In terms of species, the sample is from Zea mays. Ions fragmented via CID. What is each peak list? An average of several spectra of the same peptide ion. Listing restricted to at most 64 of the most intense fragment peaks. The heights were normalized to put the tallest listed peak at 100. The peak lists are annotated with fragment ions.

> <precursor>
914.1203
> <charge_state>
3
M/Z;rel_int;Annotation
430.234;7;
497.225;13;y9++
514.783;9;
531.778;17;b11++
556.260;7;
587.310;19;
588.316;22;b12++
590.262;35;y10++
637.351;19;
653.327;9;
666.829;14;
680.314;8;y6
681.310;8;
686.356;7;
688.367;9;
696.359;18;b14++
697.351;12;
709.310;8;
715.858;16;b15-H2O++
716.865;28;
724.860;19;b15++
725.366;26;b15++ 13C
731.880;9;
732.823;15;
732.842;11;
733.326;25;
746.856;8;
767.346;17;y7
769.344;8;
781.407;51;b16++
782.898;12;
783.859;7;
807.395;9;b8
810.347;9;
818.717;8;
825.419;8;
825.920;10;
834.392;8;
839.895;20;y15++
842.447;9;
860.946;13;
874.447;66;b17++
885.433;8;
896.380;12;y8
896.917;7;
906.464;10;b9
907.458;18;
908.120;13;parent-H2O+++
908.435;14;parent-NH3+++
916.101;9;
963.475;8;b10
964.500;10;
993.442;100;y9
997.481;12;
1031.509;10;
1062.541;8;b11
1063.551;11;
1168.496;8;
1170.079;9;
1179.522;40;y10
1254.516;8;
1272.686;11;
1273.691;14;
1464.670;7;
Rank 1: GLADHDVVVGVLDTGIWPESPSFSDK (90%)
PTMs: none | Elemental formula: C123H186N30O41 | Calculated mass: 2739.3392 Da | Explained intensity: 54% | Bonds covered: 12 of 25 | Residues the ladder does not order: G1-V8, D13-T14, P21-K26